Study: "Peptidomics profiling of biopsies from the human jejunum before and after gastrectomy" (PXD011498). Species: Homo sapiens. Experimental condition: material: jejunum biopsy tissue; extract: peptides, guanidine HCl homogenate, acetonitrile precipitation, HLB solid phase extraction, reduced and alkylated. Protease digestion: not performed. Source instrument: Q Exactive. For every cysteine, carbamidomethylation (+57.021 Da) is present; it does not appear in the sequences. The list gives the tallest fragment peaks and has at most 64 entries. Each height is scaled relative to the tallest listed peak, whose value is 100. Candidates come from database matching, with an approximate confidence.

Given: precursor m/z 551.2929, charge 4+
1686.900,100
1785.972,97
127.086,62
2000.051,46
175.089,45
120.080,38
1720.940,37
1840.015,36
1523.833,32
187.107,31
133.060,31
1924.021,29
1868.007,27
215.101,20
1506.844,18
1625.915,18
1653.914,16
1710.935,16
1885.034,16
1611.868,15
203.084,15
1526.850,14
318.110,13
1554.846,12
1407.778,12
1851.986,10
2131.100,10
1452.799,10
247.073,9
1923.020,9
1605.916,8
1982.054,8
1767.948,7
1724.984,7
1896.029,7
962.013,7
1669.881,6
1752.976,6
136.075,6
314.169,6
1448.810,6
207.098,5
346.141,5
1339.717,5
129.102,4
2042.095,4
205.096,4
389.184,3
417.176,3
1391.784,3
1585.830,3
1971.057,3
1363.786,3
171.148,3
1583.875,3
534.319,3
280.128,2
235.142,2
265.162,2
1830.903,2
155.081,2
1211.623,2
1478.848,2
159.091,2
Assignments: 120.08 imm F, 133.06 y2, 136.08 imm Y, 175.09 a2, 187.11 internal-DV-CO, 203.08 b2, 205.10 internal-GF, 215.10 internal-DV, 247.07 internal-MD, 280.13 y3, 314.17 internal-DVV, 318.11 b3, 346.14 internal-MDV, 389.18 a4, 417.18 b4, 962.01 b17^2, 1211.62 y11, 1339.72 y12, 1452.80 y13, 1523.83 y14, 1669.88 y15-NH3, 1686.90 y15, 1767.95 y16-H2O, 1785.97 y16, 1868.01 y17-NH3, 1885.03 y17, 1923.02 b17, 1982.05 y18-H2O, 2000.05 y18, 2131.10 y19
Peptide: AMDVVYALKRQGRTLYGFGG (very strong, 99%)
Error: +0.4 ppm
Intensity explained: 62%
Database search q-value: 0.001
Protein's organism: Homo sapiens